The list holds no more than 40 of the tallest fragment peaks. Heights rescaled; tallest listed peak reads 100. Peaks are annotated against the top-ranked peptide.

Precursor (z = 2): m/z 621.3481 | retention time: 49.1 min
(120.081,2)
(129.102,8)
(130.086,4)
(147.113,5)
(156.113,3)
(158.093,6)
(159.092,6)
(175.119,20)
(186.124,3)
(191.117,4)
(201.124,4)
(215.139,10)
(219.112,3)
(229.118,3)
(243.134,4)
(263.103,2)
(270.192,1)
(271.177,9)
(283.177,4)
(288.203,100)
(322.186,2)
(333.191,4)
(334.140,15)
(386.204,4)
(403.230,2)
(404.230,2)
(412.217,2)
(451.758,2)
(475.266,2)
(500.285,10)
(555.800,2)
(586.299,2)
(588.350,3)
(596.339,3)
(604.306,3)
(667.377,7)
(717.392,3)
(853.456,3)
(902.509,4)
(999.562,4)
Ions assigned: 500.29 [y9(2+)] | 215.14 [a2] | 129.10 [y1-H2O] | 159.09 [imm W] | 147.11 [y1] | 243.13 [b2] | 130.09 [y1-NH3] | 333.19 [y2] | 999.56 [y9] | 283.18 [internal PGK] | 902.51 [y8] | 596.34 [internal PGKELA] | 717.39 [y6] | 588.35 [y5] | 412.22 [internal EPGK] | 404.23 [y3] | 475.27 [y4] | 555.80 [y10-H2O(2+)] | 451.76 [y8(2+)]
Candidate sequences: {"IEPGKELAAWK": "99%"}
Modified residues: none | Chemical formula: C58H92N14O16 | Monoisotopic mass: 1240.6816 Da | Precursor error: +0.1 ppm | Explained intensity: 30% | Backbone bonds with an ion: 8 of 10 | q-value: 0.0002 | Protein: Hemin-binding protein B (hbpB, Q73L11) | Taxon: Treponema denticola | Neutral mass: 1240.682 Da | Residues whose order the peaks leave open: I1-E2, G4-K5

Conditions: In terms of species, the sample is from Treponema denticola ATCC 35405. Experimental condition: strain: ATCC 35405. The peptides result from digestion with trypsin. The mass spectrometer used for acquisition was Q Exactive.